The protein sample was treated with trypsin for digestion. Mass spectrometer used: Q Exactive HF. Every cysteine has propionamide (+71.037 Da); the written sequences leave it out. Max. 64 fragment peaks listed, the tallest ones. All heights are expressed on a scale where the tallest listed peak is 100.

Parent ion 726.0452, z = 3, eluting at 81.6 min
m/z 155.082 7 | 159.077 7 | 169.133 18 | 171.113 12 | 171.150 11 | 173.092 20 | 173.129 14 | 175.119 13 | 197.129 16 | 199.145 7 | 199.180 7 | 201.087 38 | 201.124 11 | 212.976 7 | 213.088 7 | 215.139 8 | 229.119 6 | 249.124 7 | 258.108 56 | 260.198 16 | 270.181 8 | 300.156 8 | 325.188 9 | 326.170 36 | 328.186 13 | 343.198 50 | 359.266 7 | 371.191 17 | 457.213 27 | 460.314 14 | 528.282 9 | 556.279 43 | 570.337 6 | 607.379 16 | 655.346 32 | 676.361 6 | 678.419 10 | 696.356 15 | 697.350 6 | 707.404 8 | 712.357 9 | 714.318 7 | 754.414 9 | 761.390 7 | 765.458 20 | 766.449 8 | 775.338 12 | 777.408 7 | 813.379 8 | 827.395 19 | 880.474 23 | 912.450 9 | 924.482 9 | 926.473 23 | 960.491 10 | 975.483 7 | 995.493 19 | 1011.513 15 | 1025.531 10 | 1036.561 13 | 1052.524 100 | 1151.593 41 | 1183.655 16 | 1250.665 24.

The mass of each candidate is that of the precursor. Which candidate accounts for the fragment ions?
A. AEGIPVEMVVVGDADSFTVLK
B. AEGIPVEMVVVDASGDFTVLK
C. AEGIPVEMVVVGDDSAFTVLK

AEGIPVEMVVVGDDSAFTVLK, option C. Looking at matched b and y ions, we get 16 for A, 14 for B and 18 for C.

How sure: near certain
Marked peaks: int(SA) at 159.08; int(PV-CO) at 169.13; int(GI) at 171.11; int(VV-CO) at 171.15; a2 at 173.09; int(TV-CO) at 173.13; int(PV) at 197.13; int(VV) at 199.15; b2 at 201.09; int(TV) at 201.12; int(VE) at 229.12; int(FT) at 249.12; b3 at 258.11; y2 at 260.20; int(EGI) at 300.16; int(PVE) at 326.17; a4 at 343.20; y3 at 359.27; b4 at 371.19; int(PVEM) at 457.21; y4 at 460.31; int(PVEMV) at 556.28; y5 at 607.38; int(PVEMVV) at 655.35; y6 at 678.42; b7 at 696.36; y7 at 765.46; b8 at 827.40; y8 at 880.47; b9 at 926.47; y9 at 995.49; b10 at 1025.53; y10 at 1052.52; y11 at 1151.59; y12 at 1250.67